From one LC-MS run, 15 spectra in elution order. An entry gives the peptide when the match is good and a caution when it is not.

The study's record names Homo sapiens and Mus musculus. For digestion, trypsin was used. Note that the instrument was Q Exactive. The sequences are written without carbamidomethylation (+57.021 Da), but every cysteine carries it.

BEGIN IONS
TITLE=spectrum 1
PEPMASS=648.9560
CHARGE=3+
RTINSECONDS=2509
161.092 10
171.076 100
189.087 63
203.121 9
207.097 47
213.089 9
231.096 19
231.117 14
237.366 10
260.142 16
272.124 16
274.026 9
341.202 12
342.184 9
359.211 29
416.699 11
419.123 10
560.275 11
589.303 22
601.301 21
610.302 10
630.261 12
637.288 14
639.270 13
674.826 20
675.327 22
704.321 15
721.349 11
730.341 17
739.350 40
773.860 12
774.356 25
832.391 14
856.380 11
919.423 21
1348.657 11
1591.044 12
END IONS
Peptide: KMVTEDQSKATEECTST
Estimated confidence: high
Modified residues: only the fixed ones | Formula: C76H129N21O34S2 | Bonds covered: 10 of 16 | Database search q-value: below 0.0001 | Protein's organism: Homo sapiens | Neutral mass: 1943.846 Da
Annotated peaks: 189.087 y2-H2O | 203.121 internal MV-CO | 207.097 y2 | 213.089 internal TE-H2O | 231.096 internal TE | 231.117 internal MV | 260.142 b2 | 341.202 b3-H2O | 342.184 b3-NH3 | 359.211 b3 | 416.699 b7²⁺ | 419.123 internal EEC | 589.303 b5 | 601.301 b11-H2O²⁺ | 610.302 b11²⁺ | 674.826 b12²⁺ | 675.327 b12²⁺ iso1 | 704.321 b6 | 730.341 b13-H2O²⁺ | 739.350 b13²⁺ | 832.391 b7 | 919.423 b8 | 1348.657 b12

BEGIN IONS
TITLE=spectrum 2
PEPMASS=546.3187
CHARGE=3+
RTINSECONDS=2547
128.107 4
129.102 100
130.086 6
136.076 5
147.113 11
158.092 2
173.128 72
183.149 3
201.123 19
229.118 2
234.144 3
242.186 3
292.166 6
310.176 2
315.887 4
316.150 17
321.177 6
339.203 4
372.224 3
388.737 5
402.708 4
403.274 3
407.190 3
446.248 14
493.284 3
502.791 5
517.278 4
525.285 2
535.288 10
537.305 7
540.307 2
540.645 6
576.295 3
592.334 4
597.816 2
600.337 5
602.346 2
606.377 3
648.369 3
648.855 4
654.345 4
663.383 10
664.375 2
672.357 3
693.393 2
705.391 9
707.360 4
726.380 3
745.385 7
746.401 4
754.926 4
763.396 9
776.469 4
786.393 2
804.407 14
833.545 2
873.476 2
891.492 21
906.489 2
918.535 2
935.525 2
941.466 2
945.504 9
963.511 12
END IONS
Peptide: no confident match
Neutral mass: 1635.934 Da

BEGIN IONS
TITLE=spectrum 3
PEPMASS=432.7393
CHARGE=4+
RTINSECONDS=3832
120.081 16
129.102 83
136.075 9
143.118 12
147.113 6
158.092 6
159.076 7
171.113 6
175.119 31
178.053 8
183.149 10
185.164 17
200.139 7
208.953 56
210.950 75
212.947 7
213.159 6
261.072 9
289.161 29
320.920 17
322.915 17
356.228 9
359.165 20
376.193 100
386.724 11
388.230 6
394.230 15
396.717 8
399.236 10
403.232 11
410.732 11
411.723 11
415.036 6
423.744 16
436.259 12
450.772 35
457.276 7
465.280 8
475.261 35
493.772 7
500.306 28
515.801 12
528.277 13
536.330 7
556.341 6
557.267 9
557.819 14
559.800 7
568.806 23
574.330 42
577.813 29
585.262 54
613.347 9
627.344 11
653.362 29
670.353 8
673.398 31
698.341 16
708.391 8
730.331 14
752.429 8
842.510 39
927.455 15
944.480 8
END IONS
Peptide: SDRPELTGAKVVVSGGR
Estimated confidence: high
Modified residues: none | Formula: C72H126N24O25 | Bonds covered: 11 of 16 | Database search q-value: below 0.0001 | Neutral mass: 1726.928 Da
Annotated peaks: 158.092 y1-NH3 | 175.119 y1 | 289.161 y3 | 356.228 internal GAKV | 359.165 b3 | 376.193 y4 | 465.280 y10²⁺ | 475.261 y5 | 515.801 y11²⁺ | 528.277 b10²⁺ | 557.267 a5 | 568.806 b11-H2O²⁺ | 574.330 y6 | 577.813 b11²⁺ | 585.262 b5 | 627.344 b12²⁺ | 670.353 a6 | 673.398 y7 | 698.341 b6 | 927.455 b9

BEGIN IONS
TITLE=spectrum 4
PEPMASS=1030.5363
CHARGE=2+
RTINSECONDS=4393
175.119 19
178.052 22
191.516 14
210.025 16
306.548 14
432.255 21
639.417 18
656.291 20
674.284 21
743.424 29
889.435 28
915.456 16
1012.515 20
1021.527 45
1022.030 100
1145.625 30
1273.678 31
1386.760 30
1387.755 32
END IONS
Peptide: ESAATDVLQKKQEAESAVR
Estimated confidence: fairly high
Modified residues: none | Formula: C85H146N26O33 | Bonds covered: 7 of 18 | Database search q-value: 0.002 | Protein's organism: Homo sapiens | Neutral mass: 2059.058 Da
Annotated peaks: 175.119 y1 | 432.255 y4 | 656.291 b7-H2O | 743.424 y13²⁺ | 889.435 y8 | 1021.527 prec-H2O²⁺ | 1022.030 prec-NH3²⁺ | 1145.625 y10 | 1273.678 y11 | 1386.760 y12 | 1387.755 y12 iso1

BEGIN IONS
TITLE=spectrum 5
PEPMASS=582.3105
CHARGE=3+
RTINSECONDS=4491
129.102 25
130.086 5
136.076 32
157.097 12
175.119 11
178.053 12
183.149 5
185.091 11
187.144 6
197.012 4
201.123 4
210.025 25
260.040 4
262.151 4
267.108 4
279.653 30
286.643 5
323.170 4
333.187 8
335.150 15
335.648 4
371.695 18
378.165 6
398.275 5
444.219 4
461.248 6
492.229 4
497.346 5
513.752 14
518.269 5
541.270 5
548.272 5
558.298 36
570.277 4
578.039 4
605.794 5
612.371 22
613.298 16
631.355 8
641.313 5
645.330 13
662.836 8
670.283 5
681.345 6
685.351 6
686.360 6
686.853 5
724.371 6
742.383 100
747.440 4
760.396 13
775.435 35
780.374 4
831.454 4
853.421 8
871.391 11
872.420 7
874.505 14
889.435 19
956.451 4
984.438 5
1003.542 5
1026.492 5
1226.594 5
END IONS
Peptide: KVAVVDYVEPSPQGTR
Estimated confidence: high
Modified residues: none | Formula: C77H125N21O25 | Bonds covered: 11 of 15 | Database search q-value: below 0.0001 | Protein's organism: Homo sapiens | Neutral mass: 1743.910 Da
Annotated peaks: 136.076 immonium Y | 157.097 internal PS-CO | 175.119 y1 | 185.091 internal PS | 279.653 y5²⁺ | 323.170 y6²⁺ | 333.187 y3 | 371.695 y7²⁺ | 378.165 internal VDY | 398.275 b4 | 444.219 y4-NH3 | 461.248 y4 | 497.346 b5 | 541.270 y5-NH3 | 558.298 y5 | 612.371 b6 | 645.330 y6 | 724.371 y7-H2O | 742.383 y7 | 747.440 a7 | 775.435 b7 | 853.421 y8-H2O | 874.505 b8 | 1003.542 b9

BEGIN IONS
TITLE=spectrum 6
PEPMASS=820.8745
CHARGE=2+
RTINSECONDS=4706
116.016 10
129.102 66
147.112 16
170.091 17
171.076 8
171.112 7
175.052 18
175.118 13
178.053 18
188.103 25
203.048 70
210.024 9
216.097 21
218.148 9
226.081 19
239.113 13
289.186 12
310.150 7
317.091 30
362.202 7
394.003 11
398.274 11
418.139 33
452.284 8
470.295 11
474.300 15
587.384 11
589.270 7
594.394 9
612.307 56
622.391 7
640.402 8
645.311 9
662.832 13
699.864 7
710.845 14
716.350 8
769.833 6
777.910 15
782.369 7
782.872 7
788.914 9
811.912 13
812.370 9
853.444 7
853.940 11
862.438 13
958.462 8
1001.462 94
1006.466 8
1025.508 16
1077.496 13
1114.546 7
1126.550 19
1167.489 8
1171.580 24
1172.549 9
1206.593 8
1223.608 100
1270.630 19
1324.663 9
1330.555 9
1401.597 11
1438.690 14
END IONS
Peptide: (+42.01)-CNTPTYCDLGKAAK
Estimated confidence: high
Modified residues: acetylation on the N-terminus | Formula: C68H109N19O24S2 | Bonds covered: 11 of 13 | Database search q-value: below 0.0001 | Neutral mass: 1639.734 Da
Annotated peaks: 129.102 y1-H2O | 147.112 y1 | 171.112 internal LG | 175.052 a1 | 188.103 internal NT-CO | 203.048 b1 | 216.097 internal NT | 218.148 y2 | 289.186 y3 | 317.091 b2 | 418.139 b3 | 474.300 y5 | 587.384 y6 | 612.307 y11²⁺ | 662.832 y12²⁺ | 710.845 y13-H2O²⁺ | 812.370 prec-NH3²⁺ | 862.438 y8 | 1025.508 y9 | 1126.550 y10 | 1206.593 y11-NH3 | 1223.608 y11 | 1324.663 y12 | 1438.690 y13
Probably co-isolated: ELKVGIPVTDENGNR (2+, m/z 820.94): 175.118 y1 | 470.295 b4 | 589.270 y5 | 640.402 b6 | 1001.462 y9 | 1114.546 y10 | 1270.630 y12

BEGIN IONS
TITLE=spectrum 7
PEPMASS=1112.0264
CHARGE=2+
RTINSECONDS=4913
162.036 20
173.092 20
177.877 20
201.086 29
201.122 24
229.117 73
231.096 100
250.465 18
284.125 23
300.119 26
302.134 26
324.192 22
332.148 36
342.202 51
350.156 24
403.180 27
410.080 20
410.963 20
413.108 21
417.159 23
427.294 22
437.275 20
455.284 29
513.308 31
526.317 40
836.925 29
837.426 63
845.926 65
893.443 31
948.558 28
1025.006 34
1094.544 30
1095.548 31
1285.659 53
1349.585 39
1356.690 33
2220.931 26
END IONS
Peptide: EVLLASQKTDAEATDTEATET
Estimated confidence: fairly high
Modified residues: none | Formula: C91H151N23O41 | Bonds covered: 8 of 20 | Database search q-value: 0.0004 | Protein's organism: Homo sapiens | Neutral mass: 2222.038 Da
Annotated peaks: 173.092 internal AT | 201.086 internal AE | 201.122 a2 | 229.117 b2 | 231.096 y2-H2O | 284.125 internal EAT-H2O | 302.134 internal EAT | 324.192 b3-H2O | 332.148 y3-H2O | 342.202 b3 | 350.156 y3 | 403.180 y4-H2O | 417.159 internal TDAE | 437.275 b4-H2O | 455.284 b4 | 526.317 b5 | 837.426 b16²⁺ | 1285.659 b12 | 1356.690 b13

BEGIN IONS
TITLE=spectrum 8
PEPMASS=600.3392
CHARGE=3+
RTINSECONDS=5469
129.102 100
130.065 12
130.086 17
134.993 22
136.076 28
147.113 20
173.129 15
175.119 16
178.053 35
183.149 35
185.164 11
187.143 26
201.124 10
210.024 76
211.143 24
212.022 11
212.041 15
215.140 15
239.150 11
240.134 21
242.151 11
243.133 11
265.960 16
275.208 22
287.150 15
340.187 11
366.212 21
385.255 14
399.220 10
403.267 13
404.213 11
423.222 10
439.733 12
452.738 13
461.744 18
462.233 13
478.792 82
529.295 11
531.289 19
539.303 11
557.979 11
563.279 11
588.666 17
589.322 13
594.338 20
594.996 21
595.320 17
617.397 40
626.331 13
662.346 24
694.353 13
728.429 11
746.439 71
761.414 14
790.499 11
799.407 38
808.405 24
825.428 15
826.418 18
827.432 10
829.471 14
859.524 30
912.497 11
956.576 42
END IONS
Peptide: QWKIEGTPLETIQKK
Estimated confidence: high
Modified residues: none | Formula: C82H135N21O24 | Bonds covered: 7 of 14 | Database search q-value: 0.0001 | Protein's organism: Homo sapiens | Neutral mass: 1797.996 Da
Annotated peaks: 129.102 y1-H2O | 130.086 y1-NH3 | 147.113 y1 | 275.208 y2 | 287.150 a2 | 340.187 internal PLE | 385.255 y3-H2O | 403.267 y3 | 461.744 b8-H2O²⁺ | 462.233 b8-NH3²⁺ | 478.792 y8²⁺ | 594.338 prec-H2O³⁺ | 617.397 y5 | 728.429 y6-H2O | 746.439 y6 | 825.428 b7-H2O | 859.524 y7 | 956.576 y8

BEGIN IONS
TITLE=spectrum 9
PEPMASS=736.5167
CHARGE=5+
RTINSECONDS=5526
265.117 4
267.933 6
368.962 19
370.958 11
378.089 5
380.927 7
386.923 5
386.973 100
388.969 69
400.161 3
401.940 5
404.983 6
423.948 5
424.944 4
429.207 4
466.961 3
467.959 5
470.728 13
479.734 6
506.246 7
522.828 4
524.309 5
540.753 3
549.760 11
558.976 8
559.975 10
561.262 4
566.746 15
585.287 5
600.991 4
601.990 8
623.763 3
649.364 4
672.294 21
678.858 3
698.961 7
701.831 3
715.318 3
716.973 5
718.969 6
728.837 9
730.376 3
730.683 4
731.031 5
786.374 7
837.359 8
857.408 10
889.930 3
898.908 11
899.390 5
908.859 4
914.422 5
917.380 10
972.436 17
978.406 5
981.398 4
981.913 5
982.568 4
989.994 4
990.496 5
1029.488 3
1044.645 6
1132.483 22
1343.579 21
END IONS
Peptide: SSERTPGAATASASGAAEDGACGCLPNPGTFEECHR
Estimated confidence: fairly high
Modified residues: only the fixed ones | Formula: C146H228N48O58S3 | Bonds covered: 14 of 35 | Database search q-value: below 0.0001 | Protein's organism: Homo sapiens | Neutral mass: 3677.547 Da
Annotated peaks: 378.089 internal CGC | 429.207 b9²⁺ | 470.728 b10-H2O²⁺ | 479.734 b10²⁺ | 506.246 b11-H2O²⁺ | 549.760 b12-H2O²⁺ | 561.262 b5 | 566.746 y9²⁺ | 585.287 b13-H2O²⁺ | 623.763 y10²⁺ | 672.294 y11²⁺ | 701.831 b16²⁺ | 728.837 y12²⁺ | 786.374 b8 | 837.359 y14²⁺ | 857.408 b9 | 908.859 y15-NH3²⁺ | 914.422 b21-H2O²⁺ | 917.380 y15²⁺ | 978.406 y7 | 981.398 y17²⁺ | 1029.488 b11 | 1132.483 y9 | 1343.579 y11

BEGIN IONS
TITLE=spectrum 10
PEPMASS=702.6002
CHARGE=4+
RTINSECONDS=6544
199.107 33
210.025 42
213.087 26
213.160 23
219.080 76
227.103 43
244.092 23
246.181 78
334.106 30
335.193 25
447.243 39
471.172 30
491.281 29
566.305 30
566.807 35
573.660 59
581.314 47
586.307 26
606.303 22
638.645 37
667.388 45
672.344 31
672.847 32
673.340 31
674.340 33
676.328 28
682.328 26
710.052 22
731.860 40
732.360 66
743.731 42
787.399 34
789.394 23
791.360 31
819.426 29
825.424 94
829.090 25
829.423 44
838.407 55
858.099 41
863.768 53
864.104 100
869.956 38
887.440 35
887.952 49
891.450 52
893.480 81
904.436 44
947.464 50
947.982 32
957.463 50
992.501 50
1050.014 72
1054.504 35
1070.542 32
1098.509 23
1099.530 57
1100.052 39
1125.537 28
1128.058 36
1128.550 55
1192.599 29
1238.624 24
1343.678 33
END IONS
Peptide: SMDNMTVRVPETVADARQSIDVGKTS
Estimated confidence: fairly high
Modified residues: none | Formula: C114H195N35O43S2 | Bonds covered: 10 of 25 | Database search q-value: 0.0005 | Protein's organism: Homo sapiens | Neutral mass: 2806.372 Da
Annotated peaks: 219.080 b2 | 334.106 b3 | 335.193 y3 | 491.281 y5 | 581.314 y11²⁺ | 606.303 y6 | 674.340 y13²⁺ | 710.052 y20³⁺ | 743.731 y21³⁺ | 789.394 y8-NH3 | 825.424 y23³⁺ | 863.768 y24³⁺ | 864.104 y24³⁺ iso1 | 887.440 y17²⁺
Probably co-isolated: GPLRKDPEPEDEVPDVKLDWEDVK (4+, m/z 702.10): 246.181 y2 | 667.388 b6 | 676.328 y5 | 791.360 y6 | 893.480 b8 | 904.436 y7 | 1343.678 y11

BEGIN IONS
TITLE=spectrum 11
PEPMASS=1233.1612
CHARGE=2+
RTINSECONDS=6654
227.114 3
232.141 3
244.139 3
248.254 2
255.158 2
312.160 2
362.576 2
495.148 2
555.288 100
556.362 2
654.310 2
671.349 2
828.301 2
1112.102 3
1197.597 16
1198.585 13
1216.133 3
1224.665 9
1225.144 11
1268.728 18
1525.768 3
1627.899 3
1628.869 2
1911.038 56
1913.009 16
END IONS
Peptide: SRPVDPSVPFDSKLGVIPNVEGR
Estimated confidence: fairly high
Modified residues: none | Formula: C109H177N31O34 | Bonds covered: 6 of 22 | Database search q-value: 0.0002 | Protein's organism: Homo sapiens | Neutral mass: 2464.308 Da
Annotated peaks: 227.114 b2-NH3 | 232.141 y2 | 244.139 b2 | 555.288 b5 | 654.310 y6-NH3 | 671.349 y6 | 1197.597 b11 | 1224.665 prec-NH3²⁺ | 1268.728 y12 | 1627.899 y15 | 1911.038 y18

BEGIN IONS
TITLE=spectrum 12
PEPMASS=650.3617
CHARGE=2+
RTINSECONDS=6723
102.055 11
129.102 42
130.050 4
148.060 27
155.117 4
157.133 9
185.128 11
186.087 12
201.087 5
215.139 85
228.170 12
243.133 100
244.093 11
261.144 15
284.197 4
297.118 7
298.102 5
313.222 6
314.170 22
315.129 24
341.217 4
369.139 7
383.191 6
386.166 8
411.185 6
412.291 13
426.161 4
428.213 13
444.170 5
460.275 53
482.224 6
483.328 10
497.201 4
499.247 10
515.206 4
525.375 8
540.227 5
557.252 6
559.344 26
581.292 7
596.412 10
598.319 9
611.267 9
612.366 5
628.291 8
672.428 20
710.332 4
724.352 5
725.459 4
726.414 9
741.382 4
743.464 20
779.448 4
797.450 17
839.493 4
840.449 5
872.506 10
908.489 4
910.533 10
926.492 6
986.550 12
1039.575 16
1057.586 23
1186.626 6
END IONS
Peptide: IEANEALVKALE
Estimated confidence: high
Modified residues: none | Formula: C57H98N14O20 | Bonds covered: 10 of 11 | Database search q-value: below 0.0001 | Neutral mass: 1298.709 Da
Annotated peaks: 102.055 immonium E | 130.050 y1-H2O | 148.060 y1 | 157.133 internal AL-CO | 185.128 internal AL | 186.087 internal AN | 201.087 internal EA | 215.139 a2 | 228.170 internal VK | 243.133 b2 | 244.093 internal NE | 261.144 y2 | 284.197 internal ALV | 297.118 internal EAN-H2O | 313.222 internal KAL | 314.170 b3 | 315.129 internal EAN | 386.166 internal ANEA | 411.185 b4-NH3 | 412.291 internal ALVK | 428.213 b4 | 444.170 internal EANE | 460.275 y4 | 540.227 b5-NH3 | 557.252 b5 | 559.344 y5 | 611.267 b6-NH3 | 628.291 b6 | 672.428 y6 | 724.352 b7-NH3 | 725.459 y7-H2O | 741.382 b7 | 743.464 y7 | 840.449 b8 | 872.506 y8 | 986.550 y9 | 1039.575 b10 | 1057.586 y10 | 1186.626 y11

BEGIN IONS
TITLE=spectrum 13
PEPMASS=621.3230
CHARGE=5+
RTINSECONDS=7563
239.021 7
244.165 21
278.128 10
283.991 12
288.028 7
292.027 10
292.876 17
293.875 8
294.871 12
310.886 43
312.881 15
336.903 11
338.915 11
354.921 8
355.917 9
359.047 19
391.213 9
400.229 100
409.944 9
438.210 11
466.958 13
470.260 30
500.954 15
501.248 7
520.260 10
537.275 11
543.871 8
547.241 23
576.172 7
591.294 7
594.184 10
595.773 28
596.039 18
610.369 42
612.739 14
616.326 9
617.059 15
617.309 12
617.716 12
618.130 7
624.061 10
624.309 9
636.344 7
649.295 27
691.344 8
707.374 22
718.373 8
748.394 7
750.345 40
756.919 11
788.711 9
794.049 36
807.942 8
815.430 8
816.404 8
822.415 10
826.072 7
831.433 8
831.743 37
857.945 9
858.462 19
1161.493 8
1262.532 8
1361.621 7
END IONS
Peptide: GKDHVVSDFSEHGSLKYLHENLPIPQR
Estimated confidence: low
Neutral mass: 3101.579 Da
Annotated peaks: 400.229 y3 | 438.210 b4 | 520.260 b5-NH3 | 537.275 b5 | 610.369 y5 | 617.716 prec-H2O⁵⁺ | 636.344 b6 | 794.049 b21³⁺ | 831.743 b22³⁺

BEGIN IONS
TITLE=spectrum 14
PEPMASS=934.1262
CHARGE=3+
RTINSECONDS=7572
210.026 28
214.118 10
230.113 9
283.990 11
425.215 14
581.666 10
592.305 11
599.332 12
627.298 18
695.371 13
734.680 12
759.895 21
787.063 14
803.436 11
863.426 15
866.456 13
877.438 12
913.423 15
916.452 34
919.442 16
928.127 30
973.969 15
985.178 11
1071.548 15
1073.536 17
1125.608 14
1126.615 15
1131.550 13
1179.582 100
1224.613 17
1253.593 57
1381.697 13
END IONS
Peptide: AAATQPDAKDTPDEPWAFPAREFLR
Estimated confidence: fairly high
Modified residues: none | Formula: C126H186N34O39 | Bonds covered: 7 of 24 | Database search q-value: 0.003 | Protein's organism: Homo sapiens | Neutral mass: 2799.357 Da
Annotated peaks: 214.118 b3 | 230.113 internal TQ | 425.215 b5-H2O | 695.371 y11²⁺ | 759.895 y12²⁺ | 916.452 y15²⁺ | 928.127 prec-H2O³⁺ | 973.969 y16²⁺ | 1073.536 y18²⁺ | 1179.582 y20²⁺

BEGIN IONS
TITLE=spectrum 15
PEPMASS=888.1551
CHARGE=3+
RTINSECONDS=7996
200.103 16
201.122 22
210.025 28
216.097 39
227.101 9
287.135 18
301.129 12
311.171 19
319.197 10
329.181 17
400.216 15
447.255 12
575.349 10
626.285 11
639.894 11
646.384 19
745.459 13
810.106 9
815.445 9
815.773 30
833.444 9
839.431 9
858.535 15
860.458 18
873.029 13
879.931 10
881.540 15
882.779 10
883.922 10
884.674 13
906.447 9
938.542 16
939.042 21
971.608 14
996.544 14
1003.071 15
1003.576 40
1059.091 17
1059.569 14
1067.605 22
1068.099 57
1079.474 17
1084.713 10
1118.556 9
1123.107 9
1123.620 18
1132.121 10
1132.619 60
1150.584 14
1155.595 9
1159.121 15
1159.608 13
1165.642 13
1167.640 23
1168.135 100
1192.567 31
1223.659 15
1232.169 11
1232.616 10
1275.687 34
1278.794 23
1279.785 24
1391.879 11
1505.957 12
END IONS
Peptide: ISQAEEEDQQLLGHLLLVAKQTAK
Estimated confidence: high
Modified residues: none | Formula: C116H196N32O39 | Bonds covered: 16 of 23 | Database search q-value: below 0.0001 | Protein's organism: Homo sapiens | Neutral mass: 2661.443 Da
Annotated peaks: 201.122 b2 | 287.135 internal SQA | 311.171 b3-H2O | 319.197 y3 | 329.181 b3 | 400.216 b4 | 447.255 y4 | 575.349 y5 | 639.894 y12²⁺ | 646.384 y6 | 745.459 y7 | 858.535 y8 | 938.542 y17²⁺ | 939.042 y17²⁺ iso1 | 971.608 y9 | 1003.071 y18²⁺ | 1059.091 y19-NH3²⁺ | 1067.605 y19²⁺ | 1084.713 y10 | 1123.107 y20-H2O²⁺ | 1123.620 y20-NH3²⁺ | 1132.121 y20²⁺ | 1159.121 y21-NH3²⁺ | 1167.640 y21²⁺ | 1278.794 y12 | 1391.879 y13